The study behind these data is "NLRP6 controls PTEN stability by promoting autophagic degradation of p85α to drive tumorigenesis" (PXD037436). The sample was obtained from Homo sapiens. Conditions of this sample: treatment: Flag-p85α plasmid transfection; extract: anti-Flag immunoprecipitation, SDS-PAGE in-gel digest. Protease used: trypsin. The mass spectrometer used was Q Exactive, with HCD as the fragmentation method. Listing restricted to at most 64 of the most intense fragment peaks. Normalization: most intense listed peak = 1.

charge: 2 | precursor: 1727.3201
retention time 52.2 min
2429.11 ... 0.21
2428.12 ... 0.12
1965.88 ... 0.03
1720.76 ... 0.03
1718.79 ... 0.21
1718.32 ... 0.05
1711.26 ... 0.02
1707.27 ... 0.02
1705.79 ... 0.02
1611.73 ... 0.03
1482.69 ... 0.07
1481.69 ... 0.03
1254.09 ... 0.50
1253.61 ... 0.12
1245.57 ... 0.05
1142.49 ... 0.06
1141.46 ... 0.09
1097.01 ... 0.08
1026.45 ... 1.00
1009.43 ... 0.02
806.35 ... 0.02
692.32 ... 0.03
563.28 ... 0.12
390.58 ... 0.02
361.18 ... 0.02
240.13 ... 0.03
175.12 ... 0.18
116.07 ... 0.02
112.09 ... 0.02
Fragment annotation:
1026.45: y9
1254.09: y22^2
1718.79: precursor-17^2
175.12: y1
563.28: y5
1141.46: y10
1097.01: y19^2
1245.57: y22-17^2
1718.32: precursor-18^2
240.13: b3-18
1965.88: y17
692.32: y6
361.18: y3
1009.43: y9-17
112.09: immonium R-17
806.35: y7
Potential peptides: {"GSLVALGFSDGQEARPEEIGWLN[Deamidated]GYNETTGER": "90%"}
Molecular formula: C149H225N41O54 | Calculated mass: 3452.6121 Da | Precursor error: +3.9 ppm | Share of listed intensity explained: 76% | Cleavages seen: 10 of 31 | Protein: Phosphatidylinositol 3-kinase regulatory subunit alpha (PIK3R1, P27986) | Protein's organism: Homo sapiens | Stretches of unproven order: G1-D10, G11-E13, A14-R15, P16-L22, G24-Y25, G30-E31